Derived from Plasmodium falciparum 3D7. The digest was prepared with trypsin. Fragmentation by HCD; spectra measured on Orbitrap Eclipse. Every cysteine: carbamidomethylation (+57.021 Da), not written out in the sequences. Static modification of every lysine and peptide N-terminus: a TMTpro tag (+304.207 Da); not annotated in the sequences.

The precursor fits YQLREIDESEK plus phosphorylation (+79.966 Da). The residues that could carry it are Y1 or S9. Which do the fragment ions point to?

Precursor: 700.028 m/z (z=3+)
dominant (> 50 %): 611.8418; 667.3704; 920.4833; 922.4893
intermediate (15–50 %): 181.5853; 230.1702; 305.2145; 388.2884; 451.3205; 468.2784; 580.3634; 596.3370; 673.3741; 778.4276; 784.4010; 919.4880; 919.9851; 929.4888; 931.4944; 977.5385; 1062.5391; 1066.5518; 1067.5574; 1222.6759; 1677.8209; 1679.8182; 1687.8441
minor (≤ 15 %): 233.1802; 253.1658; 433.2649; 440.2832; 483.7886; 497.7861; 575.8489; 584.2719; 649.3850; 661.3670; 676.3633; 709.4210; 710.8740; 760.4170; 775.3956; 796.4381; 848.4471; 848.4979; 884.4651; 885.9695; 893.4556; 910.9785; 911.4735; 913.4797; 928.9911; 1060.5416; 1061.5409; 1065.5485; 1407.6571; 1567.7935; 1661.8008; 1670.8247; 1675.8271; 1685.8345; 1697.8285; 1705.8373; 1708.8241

The site that agrees with b2 at 596.3370, b7^2+ at 611.8418 and b7 at 1222.6759 is S9 and not Y1. The peptide is YQLREIDES[+79.9663]EK; the site is S9.

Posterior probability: 0.99
Identified fragments: intact tag = 305.2145, b4^2+ = 433.2649, a1 = 440.2832, y1 = 451.3205, b1 = 468.2784, b5^2+ = 497.7861, y2 = 580.3634, b2 = 596.3370, b7^2+ = 611.8418, y3-98 = 649.3850, precursor-98^3+ = 667.3704, b8^2+ = 676.3633, b3 = 709.4210, b9-98^2+ = 710.8740, b10-98^2+ = 775.3956, y4-98 = 778.4276, b4-17 = 848.4979, y5-98 = 893.4556, b5-17 = 977.5385, b7 = 1222.6759